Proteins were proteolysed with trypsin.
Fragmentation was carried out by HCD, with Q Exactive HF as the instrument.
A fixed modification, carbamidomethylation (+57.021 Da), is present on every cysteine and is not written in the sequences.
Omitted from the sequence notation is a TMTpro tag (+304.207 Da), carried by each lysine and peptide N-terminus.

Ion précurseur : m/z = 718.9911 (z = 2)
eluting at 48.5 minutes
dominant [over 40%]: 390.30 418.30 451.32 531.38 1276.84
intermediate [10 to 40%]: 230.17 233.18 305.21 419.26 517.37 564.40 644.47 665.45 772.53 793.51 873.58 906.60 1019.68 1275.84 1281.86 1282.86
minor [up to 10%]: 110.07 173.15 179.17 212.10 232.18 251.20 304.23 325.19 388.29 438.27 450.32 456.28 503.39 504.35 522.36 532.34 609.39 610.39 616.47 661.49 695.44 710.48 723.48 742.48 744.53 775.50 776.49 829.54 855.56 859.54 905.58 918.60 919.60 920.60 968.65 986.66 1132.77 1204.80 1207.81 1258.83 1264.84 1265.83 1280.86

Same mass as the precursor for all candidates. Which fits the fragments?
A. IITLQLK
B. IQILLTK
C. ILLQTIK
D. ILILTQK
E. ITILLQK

The peptide is ILLQTIK (C).

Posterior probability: 0.90
Other possibilities: IILQTIK - 0.05
Marked peaks (top candidate): cleaved tag (305.21) | a1 (390.30) | b1 (418.30) | y1 (451.32) | internal LLQT (456.28) | a2 (503.39) | b2 (531.38) | y2 (564.40) | a3 (616.47) | b3 (644.47) | y3 (665.45) | precursor-NH3^2 (710.48) | a4 (744.53) | b4 (772.53) | y4-H2O (775.50) | y4-NH3 (776.49) | y4 (793.51) | b5-H2O (855.56) | b5 (873.58) | y5 (906.60) | b6-H2O (968.65) | b6 (986.66) | y6 (1019.68)